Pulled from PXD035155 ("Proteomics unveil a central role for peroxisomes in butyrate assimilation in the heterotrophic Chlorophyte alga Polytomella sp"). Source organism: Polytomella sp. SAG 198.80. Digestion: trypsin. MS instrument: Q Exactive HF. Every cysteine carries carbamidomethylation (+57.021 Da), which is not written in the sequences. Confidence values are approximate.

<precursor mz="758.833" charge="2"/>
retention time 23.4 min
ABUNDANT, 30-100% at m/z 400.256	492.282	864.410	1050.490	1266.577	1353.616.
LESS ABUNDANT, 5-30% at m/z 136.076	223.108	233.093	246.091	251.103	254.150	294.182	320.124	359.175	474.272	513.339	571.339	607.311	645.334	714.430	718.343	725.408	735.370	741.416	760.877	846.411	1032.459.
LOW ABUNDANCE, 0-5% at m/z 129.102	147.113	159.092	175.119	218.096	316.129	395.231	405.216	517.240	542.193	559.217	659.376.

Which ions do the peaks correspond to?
{"147.113": "y1 +K", "294.182": "y2 +F", "395.231": "y3 +T", "492.282": "y4 +P", "607.311": "y5 +D", "735.370": "y6 +Q", "864.410": "y7 +E", "1050.490": "y8 +W", "1266.577": "y10 +SE", "1353.616": "y11 +S", "251.103": "b2 +YS", "129.102": "y1-H2O", "474.272": "y4-H2O", "718.343": "y6-NH3", "846.411": "y7-H2O", "517.240": "y8-NH3^2", "233.093": "b2-H2O", "320.124": "b3-H2O", "223.108": "a2", "316.129": "EW internal", "559.217": "WEQD internal", "136.076": "Imm-Y", "159.092": "Imm-W"}

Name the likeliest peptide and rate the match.
- YSSEWEQDPTFK: 99%